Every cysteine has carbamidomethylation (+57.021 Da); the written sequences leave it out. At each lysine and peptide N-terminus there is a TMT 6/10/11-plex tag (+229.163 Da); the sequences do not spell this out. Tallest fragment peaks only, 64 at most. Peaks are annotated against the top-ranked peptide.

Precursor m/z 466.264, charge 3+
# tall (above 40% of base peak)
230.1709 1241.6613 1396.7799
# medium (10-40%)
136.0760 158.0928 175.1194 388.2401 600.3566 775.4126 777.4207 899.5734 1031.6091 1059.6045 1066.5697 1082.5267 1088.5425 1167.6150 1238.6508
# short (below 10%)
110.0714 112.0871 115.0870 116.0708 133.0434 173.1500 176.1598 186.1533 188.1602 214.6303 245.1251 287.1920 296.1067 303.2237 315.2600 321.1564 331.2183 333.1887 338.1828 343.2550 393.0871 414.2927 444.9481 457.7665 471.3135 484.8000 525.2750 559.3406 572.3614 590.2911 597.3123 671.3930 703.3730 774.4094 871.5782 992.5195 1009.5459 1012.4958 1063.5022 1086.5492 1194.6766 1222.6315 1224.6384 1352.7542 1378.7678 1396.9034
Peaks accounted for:
112.0871	imm(R-NH3)
133.0434	imm(C(cam))
136.0760	imm(Y)
158.0928	y1-NH3
175.1194	y1
230.1709	whole tag
303.2237	a1
321.1564	y2-NH3
331.2183	b1
338.1828	y2
388.2401	b2
525.2750	y7-NH3^2
871.5782	a5
899.5734	b5
992.5195	y6-NH3
1009.5459	y6
1031.6091	a6
1059.6045	b6
1066.5697	y7
1396.7799	prec
Peptide call: TGPGKCYR [0.99]
Matched intensity: 49%; Bond coverage: 5 of 7; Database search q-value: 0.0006; Species: Homo sapiens

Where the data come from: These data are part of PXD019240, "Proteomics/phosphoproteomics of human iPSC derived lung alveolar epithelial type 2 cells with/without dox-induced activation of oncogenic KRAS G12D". Material from Homo sapiens was analysed. Protein cleavage by trypsin. Acquisition was done on Q Exactive HF-X. Fragment m/z values are singly charged equivalents where a charge could be assigned, and as recorded otherwise.